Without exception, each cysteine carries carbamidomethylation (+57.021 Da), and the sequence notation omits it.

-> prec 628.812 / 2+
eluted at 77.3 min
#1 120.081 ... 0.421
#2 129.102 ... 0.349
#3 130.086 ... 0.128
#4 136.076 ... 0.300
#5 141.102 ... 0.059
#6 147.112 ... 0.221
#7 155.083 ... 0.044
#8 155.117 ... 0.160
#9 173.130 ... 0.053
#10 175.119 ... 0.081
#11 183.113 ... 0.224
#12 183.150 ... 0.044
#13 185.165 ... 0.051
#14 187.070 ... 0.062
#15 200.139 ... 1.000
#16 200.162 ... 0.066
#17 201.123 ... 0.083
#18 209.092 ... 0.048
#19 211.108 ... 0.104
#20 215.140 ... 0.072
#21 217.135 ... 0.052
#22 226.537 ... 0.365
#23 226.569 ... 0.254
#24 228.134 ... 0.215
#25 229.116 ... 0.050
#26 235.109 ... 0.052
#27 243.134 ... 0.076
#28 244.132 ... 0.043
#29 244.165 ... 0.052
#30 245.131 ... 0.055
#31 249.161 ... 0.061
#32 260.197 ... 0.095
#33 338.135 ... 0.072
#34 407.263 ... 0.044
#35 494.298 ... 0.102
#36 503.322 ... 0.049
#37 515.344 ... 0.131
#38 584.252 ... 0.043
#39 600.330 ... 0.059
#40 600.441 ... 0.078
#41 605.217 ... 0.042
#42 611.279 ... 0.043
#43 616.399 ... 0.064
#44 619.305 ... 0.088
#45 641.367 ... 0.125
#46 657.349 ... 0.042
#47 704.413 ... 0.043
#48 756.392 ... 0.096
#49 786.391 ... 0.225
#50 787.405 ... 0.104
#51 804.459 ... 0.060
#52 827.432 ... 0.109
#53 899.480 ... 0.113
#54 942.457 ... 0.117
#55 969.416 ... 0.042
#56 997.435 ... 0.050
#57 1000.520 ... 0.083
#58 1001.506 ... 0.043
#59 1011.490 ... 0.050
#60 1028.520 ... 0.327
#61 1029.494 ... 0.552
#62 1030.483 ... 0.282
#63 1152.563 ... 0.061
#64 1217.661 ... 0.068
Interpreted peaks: 147.11 [y1]; 260.20 [y2]; 407.26 [y3]; 494.30 [y4]; 641.37 [y5]; 756.39 [y6]; 827.43 [y7]; 942.46 [y8]; 1029.49 [y9]; 228.13 [b2]; 997.44 [b9]; 129.10 [y1-H2O]; 130.09 [y1-NH3]; 1011.49 [y9-H2O]; 211.11 [b2-NH3]; 200.14 [a2]; 173.13 [internal-LS-CO]; 183.11 [internal-LS-H2O]; 187.07 [internal-DA]; 201.12 [internal-LS]; 235.11 [internal-FS]; 120.08 [imm(F)]
Ranking:
1. NLSDADFSFIK, 99%
Modifications: none
Chemical formula: C57H85N13O19
Share of listed intensity explained: 51%
Bonds covered: 9 of 10
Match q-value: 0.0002
Source protein: CoA-binding protein (Ferpe_0933, H9UC01)
Position in protein: 108-118
Protein's organism: Fervidobacterium pennivorans
Precursor neutral mass: 1255.609 Da
Stretches of unproven order: N1-L2

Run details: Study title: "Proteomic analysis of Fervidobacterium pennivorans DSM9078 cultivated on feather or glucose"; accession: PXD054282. Biological source: Fervidobacterium pennivorans DSM 9078. Experimental condition: strain: DSM 9078; genome: CP003260. Protease for the digest: trypsin. For these measurements the instrument was Orbitrap Exploris 480.